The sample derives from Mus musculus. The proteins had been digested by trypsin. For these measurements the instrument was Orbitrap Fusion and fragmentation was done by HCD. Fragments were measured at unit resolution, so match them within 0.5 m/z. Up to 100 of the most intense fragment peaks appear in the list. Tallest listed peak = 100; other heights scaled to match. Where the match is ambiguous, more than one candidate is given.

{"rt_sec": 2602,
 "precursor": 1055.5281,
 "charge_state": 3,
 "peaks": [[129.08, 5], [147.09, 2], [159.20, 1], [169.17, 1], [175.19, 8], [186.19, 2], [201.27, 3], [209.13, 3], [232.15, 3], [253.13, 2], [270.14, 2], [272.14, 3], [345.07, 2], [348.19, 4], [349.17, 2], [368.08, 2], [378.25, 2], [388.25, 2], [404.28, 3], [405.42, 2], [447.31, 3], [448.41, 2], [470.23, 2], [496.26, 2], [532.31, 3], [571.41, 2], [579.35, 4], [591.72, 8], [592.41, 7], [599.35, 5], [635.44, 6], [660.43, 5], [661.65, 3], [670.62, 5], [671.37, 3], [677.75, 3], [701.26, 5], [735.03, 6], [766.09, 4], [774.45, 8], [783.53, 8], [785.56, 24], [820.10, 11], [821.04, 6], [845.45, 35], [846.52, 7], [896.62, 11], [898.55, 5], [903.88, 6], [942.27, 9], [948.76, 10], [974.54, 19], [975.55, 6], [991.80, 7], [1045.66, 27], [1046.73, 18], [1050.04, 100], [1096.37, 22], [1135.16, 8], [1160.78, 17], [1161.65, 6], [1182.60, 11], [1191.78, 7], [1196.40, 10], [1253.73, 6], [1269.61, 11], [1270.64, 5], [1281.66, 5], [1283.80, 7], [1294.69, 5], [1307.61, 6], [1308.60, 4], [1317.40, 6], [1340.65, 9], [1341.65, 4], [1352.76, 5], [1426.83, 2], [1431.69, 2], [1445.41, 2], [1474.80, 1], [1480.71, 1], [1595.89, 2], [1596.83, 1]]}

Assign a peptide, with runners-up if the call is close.
IRSIEALLEAGQAQDTQASHAEANQQQTR (confidence 99%)

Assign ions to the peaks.
175.19 y1, 404.28 y3, 532.31 y4, 660.43 y5, 774.45 y6, 845.45 y7, 974.54 y8, 1045.66 y9, 1182.60 y10, 591.72 y10 2+, 1269.61 y11, 635.44 y11 2+, 1340.65 y12, 735.03 y13 2+, 785.56 y14 2+, 942.27 y17 2+, 1135.16 y21 2+, 1191.78 y22 2+, 1283.80 y24 2+, 270.14 b2, 599.35 b5, 783.53 b7, 896.62 b8, 1281.66 b12, 1352.76 b13, 1595.89 b15, 948.76 b18 2+, 1096.37 b21 2+, 1160.78 b22 2+, 1196.40 b23 2+, 1317.40 b25 2+, 253.13 b2-NH3, 571.41 a5, 846.52 y7 13C, 975.55 y8 13C, 1046.73 y9 13C, 1270.64 y11 13C, 1341.65 y12 13C, 1596.83 b15 13C

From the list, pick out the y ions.
y1, y3, y4, y5, y6, y7, y8, y9, y10, y11, y12, y13, y14, y17, y21, y22 and y24.

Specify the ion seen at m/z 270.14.
Ion b2 is the peak at m/z 270.14: the first 2 residues (IR), charge 1+.